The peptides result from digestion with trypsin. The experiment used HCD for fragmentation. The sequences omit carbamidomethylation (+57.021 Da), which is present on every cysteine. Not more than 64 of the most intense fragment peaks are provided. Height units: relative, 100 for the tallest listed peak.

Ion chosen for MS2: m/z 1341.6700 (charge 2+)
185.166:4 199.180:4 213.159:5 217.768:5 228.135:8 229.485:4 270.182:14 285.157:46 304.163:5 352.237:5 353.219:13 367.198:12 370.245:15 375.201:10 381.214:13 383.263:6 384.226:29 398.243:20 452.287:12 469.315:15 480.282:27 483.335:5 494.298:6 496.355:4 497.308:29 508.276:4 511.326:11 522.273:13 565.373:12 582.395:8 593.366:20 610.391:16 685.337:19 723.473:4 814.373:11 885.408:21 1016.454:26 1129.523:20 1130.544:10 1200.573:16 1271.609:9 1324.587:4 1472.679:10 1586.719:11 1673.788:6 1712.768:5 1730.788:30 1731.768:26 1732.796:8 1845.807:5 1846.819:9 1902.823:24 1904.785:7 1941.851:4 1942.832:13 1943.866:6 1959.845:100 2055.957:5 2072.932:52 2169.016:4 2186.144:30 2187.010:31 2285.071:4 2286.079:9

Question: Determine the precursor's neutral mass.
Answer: With 1.00728 as the proton mass, (m/z − 1.00728) × 2 = 2681.325 Da.

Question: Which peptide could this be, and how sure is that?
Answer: LNGLVIIGGDGSNSNAALMAEYFAER
Match confidence: firm, 98%
Next best: none close

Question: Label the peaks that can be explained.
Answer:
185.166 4 internal LV-CO
199.180 4 n/a
213.159 5 internal LV
217.768 5 n/a
228.135 8 b2
229.485 4 n/a
270.182 14 internal GLV
285.157 46 b3
304.163 5 y2
352.237 5 n/a
353.219 13 n/a
367.198 12 n/a
370.245 15 a4
375.201 10 y3
381.214 13 b4-NH3
383.263 6 internal GLVI
384.226 29 internal NGLV
398.243 20 b4
452.287 12 n/a
469.315 15 a5
480.282 27 b5-NH3
483.335 5 n/a
494.298 6 n/a
496.355 4 n/a
497.308 29 b5
508.276 4 n/a
511.326 11 n/a
522.273 13 y4
565.373 12 n/a
582.395 8 a6
593.366 20 b6-NH3
610.391 16 b6
685.337 19 y5
723.473 4 b7
814.373 11 y6
885.408 21 y7
1016.454 26 y8
1129.523 20 y9
1130.544 10 n/a
1200.573 16 y10
1271.609 9 y11
1324.587 4 n/a
1472.679 10 y13
1586.719 11 y14
1673.788 6 y15
1712.768 5 y16-H2O
1730.788 30 y16
1731.768 26 n/a
1732.796 8 n/a
1845.807 5 y17
1846.819 9 y17 iso1
1902.823 24 y18
1904.785 7 n/a
1941.851 4 y19-H2O
1942.832 13 y19-NH3
1943.866 6 n/a
1959.845 100 y19
2055.957 5 n/a
2072.932 52 y20
2169.016 4 y21-NH3
2186.144 30 n/a
2187.010 31 n/a
2285.071 4 y22
2286.079 9 y22 iso1